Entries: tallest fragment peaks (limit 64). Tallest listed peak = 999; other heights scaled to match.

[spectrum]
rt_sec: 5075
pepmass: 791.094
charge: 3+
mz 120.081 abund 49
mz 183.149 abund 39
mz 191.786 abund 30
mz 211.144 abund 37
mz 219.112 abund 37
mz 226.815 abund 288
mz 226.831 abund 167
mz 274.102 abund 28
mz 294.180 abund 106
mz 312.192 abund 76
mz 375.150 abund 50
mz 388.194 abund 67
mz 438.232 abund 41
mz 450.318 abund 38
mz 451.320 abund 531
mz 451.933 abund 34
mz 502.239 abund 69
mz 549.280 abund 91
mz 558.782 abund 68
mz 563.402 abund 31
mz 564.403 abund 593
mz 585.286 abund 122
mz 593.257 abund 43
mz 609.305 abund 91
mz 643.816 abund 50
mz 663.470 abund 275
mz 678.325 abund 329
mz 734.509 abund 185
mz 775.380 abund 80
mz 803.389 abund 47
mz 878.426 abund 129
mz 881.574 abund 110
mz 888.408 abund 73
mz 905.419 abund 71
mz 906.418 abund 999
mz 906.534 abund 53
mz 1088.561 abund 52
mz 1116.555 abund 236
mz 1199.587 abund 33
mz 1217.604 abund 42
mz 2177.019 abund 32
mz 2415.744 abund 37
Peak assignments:
mz,ion
906.418,b5+
564.403,y2+
451.320,y1+
678.325,b3+
663.470,y3+
1116.555,b7+
734.509,y4+
878.426,a5+
585.286,internal PLTSGE
881.574,y5+
294.180,internal PLT-H2O
549.280,b2+
775.380,b4+
312.192,internal PLT
888.408,b5-H2O+
1088.561,a7+
375.150,internal TSGE
120.081,immonium F
1217.604,b8+
183.149,internal PL-CO
211.144,internal PL
219.112,internal FA
1199.587,b8-H2O+
274.102,internal SGE
Assignment: [TMTpro]-EDEPMPLTSGEFAVLK[TMTpro]
Chance of being right: 0.99
Mods: a TMTpro tag on the N-terminus and a TMTpro tag on K16
Calculated mass: 2370.2638 Da
Bonds covered: 11 of 15
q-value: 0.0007
Neutral mass: 2370.260 Da
Order taken from the database: E1-D2, P6-L7, S9-E11

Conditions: Peptides were generated by digestion with trypsin. Spectra were acquired on Orbitrap Fusion Lumos.